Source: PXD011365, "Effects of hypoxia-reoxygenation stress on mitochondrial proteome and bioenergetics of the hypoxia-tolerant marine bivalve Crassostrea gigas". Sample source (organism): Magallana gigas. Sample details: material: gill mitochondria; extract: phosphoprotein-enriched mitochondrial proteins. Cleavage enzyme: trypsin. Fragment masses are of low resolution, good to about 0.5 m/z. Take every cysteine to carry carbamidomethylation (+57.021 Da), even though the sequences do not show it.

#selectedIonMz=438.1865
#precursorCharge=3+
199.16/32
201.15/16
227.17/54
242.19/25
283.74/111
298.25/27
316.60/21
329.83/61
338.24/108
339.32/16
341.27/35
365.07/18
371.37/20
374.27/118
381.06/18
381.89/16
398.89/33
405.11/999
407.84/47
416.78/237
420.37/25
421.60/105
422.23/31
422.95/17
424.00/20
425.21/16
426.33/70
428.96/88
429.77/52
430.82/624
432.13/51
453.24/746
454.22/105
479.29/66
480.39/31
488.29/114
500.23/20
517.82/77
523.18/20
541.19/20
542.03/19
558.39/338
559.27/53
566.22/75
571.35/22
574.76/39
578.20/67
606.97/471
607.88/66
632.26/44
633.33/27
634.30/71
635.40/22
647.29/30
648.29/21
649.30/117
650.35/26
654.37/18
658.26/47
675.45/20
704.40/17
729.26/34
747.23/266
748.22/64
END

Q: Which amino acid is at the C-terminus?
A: That is arginine (R).

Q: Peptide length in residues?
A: Peptide length = 10 residues.

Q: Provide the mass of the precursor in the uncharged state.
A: 1311.538 Da, i.e. (m/z − 1.00728) × 3.

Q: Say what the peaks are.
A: y4++ at 283.74; y2+ at 338.24; y5++ at 341.27; b6++ or a3+ at 374.27; b7-H2O++ at 421.60; b7++ at 430.82; y3+ at 453.24; y3+ isotope at 454.22; b8++ at 488.29; b5+ at 632.26; b6+ at 747.23; b6+ isotope at 748.22

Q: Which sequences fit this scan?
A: YHTDDDIDYR
Certainty: high

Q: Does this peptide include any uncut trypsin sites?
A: No missed sites.

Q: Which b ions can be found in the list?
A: b5, b6, b7 and b8.

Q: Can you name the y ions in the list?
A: y2, y3, y4 and y5.